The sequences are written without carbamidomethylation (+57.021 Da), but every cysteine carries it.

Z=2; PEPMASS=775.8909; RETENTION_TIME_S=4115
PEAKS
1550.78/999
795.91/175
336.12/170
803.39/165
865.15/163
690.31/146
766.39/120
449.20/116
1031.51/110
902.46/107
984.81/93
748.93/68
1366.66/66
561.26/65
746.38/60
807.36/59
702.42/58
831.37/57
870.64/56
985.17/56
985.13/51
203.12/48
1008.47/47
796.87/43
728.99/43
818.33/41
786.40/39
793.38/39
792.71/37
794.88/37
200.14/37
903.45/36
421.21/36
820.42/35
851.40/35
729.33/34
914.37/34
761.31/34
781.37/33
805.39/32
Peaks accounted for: 336.12 (b3) | 449.20 (b4) | 421.21 (a4) | 1550.78 (precursor)
Interpretation: GDYIPDFGPLELSK
Est. probability: 0.60

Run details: The specimen is from Cuniculiplasma divulgatum. The study asks how the acidophilic archaeon Cuniculiplasma divulgatum responds to a short cold shock. Triplicate exponential cultures grown at 37 °C were split; one half was placed at 0 °C for 3 h while the other half stayed at 37 °C, and intracellular proteomes were compared by label-free quantification. The sample: strain: S5 (JCM 30642T); material: cells; medium: modified DSMZ medium 88. Enzyme used for proteolysis: trypsin.